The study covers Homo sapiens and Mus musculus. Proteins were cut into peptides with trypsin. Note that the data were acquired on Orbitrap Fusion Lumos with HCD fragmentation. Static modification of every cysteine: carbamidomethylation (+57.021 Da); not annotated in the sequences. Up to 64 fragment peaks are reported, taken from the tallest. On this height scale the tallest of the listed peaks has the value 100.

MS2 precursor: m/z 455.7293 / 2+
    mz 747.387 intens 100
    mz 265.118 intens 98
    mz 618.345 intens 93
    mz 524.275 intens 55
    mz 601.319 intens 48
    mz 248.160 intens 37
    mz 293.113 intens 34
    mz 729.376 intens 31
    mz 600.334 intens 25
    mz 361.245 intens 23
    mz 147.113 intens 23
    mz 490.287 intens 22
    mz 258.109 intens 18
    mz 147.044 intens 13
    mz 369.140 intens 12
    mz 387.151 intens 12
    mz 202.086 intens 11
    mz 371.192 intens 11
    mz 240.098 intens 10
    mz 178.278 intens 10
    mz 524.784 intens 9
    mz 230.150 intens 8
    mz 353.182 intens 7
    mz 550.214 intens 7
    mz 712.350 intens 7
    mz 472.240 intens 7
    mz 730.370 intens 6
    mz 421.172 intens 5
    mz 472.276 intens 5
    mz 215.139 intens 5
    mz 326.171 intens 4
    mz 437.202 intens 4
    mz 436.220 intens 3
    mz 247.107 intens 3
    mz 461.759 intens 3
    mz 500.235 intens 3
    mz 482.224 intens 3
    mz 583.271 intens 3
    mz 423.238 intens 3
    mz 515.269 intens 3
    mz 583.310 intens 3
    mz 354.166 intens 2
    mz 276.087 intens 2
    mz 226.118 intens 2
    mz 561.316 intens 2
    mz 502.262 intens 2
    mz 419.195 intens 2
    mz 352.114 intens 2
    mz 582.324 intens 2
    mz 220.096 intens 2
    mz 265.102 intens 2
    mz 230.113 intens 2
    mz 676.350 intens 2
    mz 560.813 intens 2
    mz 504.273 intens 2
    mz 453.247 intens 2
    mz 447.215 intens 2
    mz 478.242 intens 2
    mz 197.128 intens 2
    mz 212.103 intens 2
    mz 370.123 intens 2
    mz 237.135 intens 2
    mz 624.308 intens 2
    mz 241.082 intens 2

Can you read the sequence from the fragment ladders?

At charge 2+, a precursor m/z of 455.7293 gives a neutral mass of 909.444 Da.

y series, reading in from the C-terminus, initial value water plus a proton (19.018):
y1 147.113: +128.095 = K
y2 248.160: +101.047 = T
y3 361.245: +113.085 = L/I
y4 490.287: +129.042 = E
y5 618.345: +128.058 = Q
y6 747.387: +129.042 = E
The last y ion falls 163.06 short of MH+, which corresponds to Y

For the b series, read from the N-terminus and start from a proton (1.007):
b2 293.113: +292.106 = a gap that could be E + Y
b3 421.172: +128.059 = Q
b4 550.214: +129.042 = E
Gap between the last b ion and the whole peptide (MH+, less water): 342.23 = a gap, left open

The peptide comes out as YEQEITK, calculated mass 909.444 Da. The steps do not tell L from I, so the letters chosen there are not shown by the ladders.

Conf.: secure, 99%
Marked peaks: y1 = 147.113, int. IT-H2O = 197.128, int. IT = 215.139, int. EQ-CO = 230.113, y2-H2O = 230.150, y4-NH3++ = 237.135, int. EQ-H2O = 240.098, y2 = 248.160, int. EQ = 258.109, a2 = 265.118, b2 = 293.113, int. QEI-H2O = 353.182, y3 = 361.245, int. EQE-H2O = 369.140, int. QEI = 371.192, int. EQE = 387.151, b3 = 421.172, p-NH3++ = 447.215, int. QEIT = 472.240, y4-H2O = 472.276, y4 = 490.287, int. EQEI = 500.235, b4 = 550.214, y5-H2O = 600.334, y5-NH3 = 601.319, y5 = 618.345, y6-H2O = 729.376, y6 = 747.387